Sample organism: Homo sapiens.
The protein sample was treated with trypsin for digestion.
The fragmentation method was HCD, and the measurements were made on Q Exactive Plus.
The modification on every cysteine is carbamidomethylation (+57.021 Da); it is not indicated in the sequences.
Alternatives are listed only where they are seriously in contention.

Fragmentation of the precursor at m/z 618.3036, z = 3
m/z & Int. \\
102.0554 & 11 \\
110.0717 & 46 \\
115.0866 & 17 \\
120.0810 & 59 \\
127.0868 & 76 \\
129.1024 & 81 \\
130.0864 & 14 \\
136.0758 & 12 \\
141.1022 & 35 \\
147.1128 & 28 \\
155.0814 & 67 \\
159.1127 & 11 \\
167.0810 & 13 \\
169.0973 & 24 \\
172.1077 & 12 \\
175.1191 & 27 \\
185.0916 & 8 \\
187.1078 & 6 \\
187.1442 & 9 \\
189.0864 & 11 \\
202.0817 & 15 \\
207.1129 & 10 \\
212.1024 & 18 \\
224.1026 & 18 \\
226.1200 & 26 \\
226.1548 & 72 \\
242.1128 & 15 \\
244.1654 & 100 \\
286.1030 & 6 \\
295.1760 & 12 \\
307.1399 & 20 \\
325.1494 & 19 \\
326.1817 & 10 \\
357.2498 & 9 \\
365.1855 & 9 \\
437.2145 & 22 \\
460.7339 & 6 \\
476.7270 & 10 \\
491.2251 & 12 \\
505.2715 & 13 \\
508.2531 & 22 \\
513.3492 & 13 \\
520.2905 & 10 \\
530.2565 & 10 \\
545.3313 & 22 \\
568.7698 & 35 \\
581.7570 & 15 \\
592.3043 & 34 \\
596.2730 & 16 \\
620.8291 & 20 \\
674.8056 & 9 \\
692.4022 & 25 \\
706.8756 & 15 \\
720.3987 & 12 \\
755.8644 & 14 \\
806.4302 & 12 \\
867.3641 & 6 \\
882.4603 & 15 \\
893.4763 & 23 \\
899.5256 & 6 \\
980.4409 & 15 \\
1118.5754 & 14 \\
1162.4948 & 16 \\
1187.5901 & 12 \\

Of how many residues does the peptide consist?
18 residues.

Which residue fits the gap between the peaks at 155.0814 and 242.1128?
The difference is 87.0314, which corresponds to serine (S), residue mass 87.0320.

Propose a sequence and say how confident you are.
GPSTPKS[+79.9663]PGASNFSTLPK
Match confidence: good, 90%

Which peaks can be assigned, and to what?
{"244.1654": "y2", "129.1024": "y1-H2O", "127.0868": "a2", "226.1548": "y2-H2O", "155.0814": "b2", "120.0810": "imm. F", "147.1128": "y1", "226.1200": "internal PGA", "692.4022": "y6", "893.4763": "y8", "545.3313": "y5", "325.1494": "b4-H2O", "224.1026": "b3-H2O", "242.1128": "b3", "706.8756": "y14-H3PO4^2+", "1118.5754": "y11", "130.0864": "y1-NH3", "755.8644": "y14^2+", "806.4302": "y7", "1187.5901": "y12-H3PO4", "357.2498": "y3"}

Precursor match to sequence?
m/z (calc) = 618.2995; error = +6.6 ppm.

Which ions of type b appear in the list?
b2 and b3.

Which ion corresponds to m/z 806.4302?
That peak, m/z 806.4302, is y7: the last 7 residues (NFSTLPK), charge 1+.